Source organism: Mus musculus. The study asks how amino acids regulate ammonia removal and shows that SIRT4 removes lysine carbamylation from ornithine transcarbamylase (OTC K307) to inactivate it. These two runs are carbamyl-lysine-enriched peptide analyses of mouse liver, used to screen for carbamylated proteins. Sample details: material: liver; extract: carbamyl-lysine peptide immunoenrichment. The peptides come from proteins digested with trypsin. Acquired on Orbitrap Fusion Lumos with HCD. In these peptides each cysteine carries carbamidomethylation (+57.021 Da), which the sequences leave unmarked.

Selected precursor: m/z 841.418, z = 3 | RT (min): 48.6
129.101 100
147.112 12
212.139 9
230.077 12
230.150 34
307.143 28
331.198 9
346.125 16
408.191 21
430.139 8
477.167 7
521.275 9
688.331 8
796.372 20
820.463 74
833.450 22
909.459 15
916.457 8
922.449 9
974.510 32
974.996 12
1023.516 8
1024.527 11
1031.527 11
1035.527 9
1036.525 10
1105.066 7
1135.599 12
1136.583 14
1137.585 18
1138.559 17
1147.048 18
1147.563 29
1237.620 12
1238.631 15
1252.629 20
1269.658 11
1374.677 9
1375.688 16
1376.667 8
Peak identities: 129.10 y1-18 | 147.11 y1 | 212.14 b2-18 | 230.15 b2 | 307.14 y2 | 331.20 b3 | 346.13 int(TED) | 408.19 y3 | 477.17 int(TEDM) | 521.28 y4 | 796.37 y7 | 909.46 y8 | 1031.53 y18^2 | 1136.58 y10 | 1137.59 y10 13C | 1147.56 b10 | 1237.62 y11 | 1238.63 y11 13C | 1374.68 y12 | 1375.69 y12 13C
Hits:
* TKTEDMISQLHTNLLGSMLTCK with an M+1 precursor [speculative]
* TKTEDMISQLHTN[Deamidated]LLGSMLTCK [speculative]
* TKTEDMISQ[Deamidated]LHTNLLGSMLTCK [speculative]